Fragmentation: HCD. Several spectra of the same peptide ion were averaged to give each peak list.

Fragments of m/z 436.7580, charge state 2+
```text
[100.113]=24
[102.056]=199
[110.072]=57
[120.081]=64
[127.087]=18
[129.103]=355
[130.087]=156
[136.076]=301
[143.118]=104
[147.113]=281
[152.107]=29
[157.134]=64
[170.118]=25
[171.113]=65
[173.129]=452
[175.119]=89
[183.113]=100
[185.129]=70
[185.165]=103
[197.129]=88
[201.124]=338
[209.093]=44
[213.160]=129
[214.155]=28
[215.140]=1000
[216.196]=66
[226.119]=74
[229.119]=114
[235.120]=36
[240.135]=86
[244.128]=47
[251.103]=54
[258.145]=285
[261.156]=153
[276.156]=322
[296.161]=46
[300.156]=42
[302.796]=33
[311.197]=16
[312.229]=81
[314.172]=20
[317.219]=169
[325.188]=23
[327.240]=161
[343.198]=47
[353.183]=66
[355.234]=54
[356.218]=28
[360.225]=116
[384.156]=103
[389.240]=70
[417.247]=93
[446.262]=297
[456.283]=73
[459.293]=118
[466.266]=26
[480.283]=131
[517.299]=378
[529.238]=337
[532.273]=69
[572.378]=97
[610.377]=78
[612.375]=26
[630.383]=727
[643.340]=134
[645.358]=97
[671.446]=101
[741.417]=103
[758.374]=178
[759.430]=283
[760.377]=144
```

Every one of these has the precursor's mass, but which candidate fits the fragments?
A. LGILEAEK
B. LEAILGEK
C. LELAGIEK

(C)

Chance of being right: 99%
Explained peaks:
147.113	y1
276.156	y2
389.240	y3
446.262	y4
517.299	y5
630.383	y6
759.430	y7
356.218	b3
129.103	y1-H2O
130.087	y1-NH3
258.145	y2-H2O
612.375	y6-H2O
741.417	y7-H2O
466.266	b5-H2O
215.140	a2
296.161	int(ELA-H2O)
300.156	int(GIE)
314.172	int(ELA)
355.234	int(LAGI)
102.056	immonium E